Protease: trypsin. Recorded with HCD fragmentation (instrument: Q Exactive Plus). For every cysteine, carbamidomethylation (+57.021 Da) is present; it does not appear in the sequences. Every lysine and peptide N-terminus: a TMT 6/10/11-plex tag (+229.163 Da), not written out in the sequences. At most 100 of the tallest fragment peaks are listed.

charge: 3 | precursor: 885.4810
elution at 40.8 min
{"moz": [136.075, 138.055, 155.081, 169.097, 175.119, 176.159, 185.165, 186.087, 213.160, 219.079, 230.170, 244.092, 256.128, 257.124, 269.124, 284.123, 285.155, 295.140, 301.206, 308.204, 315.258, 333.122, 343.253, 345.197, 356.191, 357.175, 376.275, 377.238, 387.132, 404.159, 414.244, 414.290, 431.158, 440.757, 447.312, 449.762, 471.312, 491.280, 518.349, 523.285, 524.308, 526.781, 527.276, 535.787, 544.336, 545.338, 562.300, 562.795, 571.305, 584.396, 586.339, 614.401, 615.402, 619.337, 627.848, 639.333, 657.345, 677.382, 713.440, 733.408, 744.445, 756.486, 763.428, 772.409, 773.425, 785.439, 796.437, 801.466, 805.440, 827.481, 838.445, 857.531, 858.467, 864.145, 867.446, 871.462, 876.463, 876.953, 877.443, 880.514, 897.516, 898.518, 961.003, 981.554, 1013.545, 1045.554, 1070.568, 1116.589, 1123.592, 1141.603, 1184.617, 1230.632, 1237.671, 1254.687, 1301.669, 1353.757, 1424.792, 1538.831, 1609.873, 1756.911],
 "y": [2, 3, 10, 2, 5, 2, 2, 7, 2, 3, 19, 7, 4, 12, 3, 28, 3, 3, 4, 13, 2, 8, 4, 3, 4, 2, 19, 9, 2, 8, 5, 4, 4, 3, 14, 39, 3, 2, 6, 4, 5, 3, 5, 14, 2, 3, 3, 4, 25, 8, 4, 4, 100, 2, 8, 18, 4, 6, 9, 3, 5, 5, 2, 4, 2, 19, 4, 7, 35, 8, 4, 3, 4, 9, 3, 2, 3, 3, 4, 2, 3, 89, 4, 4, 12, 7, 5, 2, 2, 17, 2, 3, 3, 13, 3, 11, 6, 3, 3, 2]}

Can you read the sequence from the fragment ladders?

The precursor appears at m/z 885.4810 with charge 3+; its neutral mass is 2653.421 Da.

y ladder as read from the C-terminus, with water plus a proton (19.018) as the base:
y1 376.275: +357.257 = K(+229.16)
y2 447.312: +71.037 = A
y3 518.349: +71.037 = A
y4 615.402: +97.053 = P
y5 744.445: +129.043 = E
y6 801.466: +57.021 = G
y8 1045.554: +244.088 = a gap that fits D + E, or M(+15.99) + P (order open)
y9 1116.589: +71.035 = A
y10 1230.632: +114.043 = N
y11 1301.669: +71.037 = A
Mass difference, last y ion to MH+: 1352.76 = residues left unassigned

b ladder from the N-terminus, baseline proton = 1.007:
b1 301.206: +300.199 = A with the terminal +229.16
b2 414.290: +113.084 = L/I
b3 471.312: +57.022 = G
b4 584.396: +113.084 = L/I
b5 713.440: +129.044 = E
b6 827.481: +114.041 = N
b7 898.518: +71.037 = A
b8 1013.545: +115.027 = a gap consistent with D
b9 1070.568: +57.023 = G
b10 1141.603: +71.035 = A
b11 1254.687: +113.084 = L/I
b12 1353.757: +99.070 = V
b13 1424.792: +71.035 = A
b14 1538.831: +114.039 = N
b15 1609.873: +71.042 = A
b16 1756.911: +147.038 = M(+15.99)

Given the precursor mass, the b ion at 1756.911 and the y ion at 801.466 break bonds that are 97.06 apart: P

These steps get as far as ALGLENA[115.027]GALVANAM(+15.99)PGEPAAK, leaving the gaps open. Leu and Ile weigh the same, so both are written L.

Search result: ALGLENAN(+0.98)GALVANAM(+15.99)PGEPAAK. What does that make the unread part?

The gap of 115.027 is N(+0.98), calculated 115.027.
Whole peptide: calculated 2653.415 Da, measured 2653.421.

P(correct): 95%
Annotated peaks:
615.402  y(4)
898.518  b(7)
449.762  y(7)++
284.123  internal-PGE
376.275  y(1)
230.170  intact tag
1141.603  b(10)
447.312  y(2)
1254.687  b(11)
308.204  y(4)++
257.124  internal-ANA
1013.545  b(8)
1353.757  b(12)
155.081  internal-PG
713.440  b(5)
864.145  p-CH4SO+++
827.481  b(6)
584.396  b(4)
404.159  internal-ANAM(+15.99)
333.122  internal-NAM(+15.99)
801.466  y(6)
186.087  internal-NA
244.092  internal-EN
1045.554  y(8)
518.349  y(3)
1424.792  b(13)
1070.568  b(9)
744.445  y(5)
414.290  b(2)
431.158  internal-M(+15.99)PGE
523.285  y(8)++
301.206  b(1)
981.554  y(8)-CH4SO
356.191  internal-VANA
1301.669  y(11)
440.757  y(7)-H2O++
219.079  internal-AM(+15.99)
471.312  b(3)
1609.873  b(15)
1230.632  y(10)
1237.671  b(11)-NH3
1538.831  b(14)
285.155  internal-VAN
213.160  internal-LV
1116.589  y(9)
1756.911  b(16)
1123.592  b(10)-H2O
880.514  b(7)-H2O
185.165  internal-LV-CO
357.175  internal-LEN
491.280  y(8)-CH4SO++
169.097  internal-PA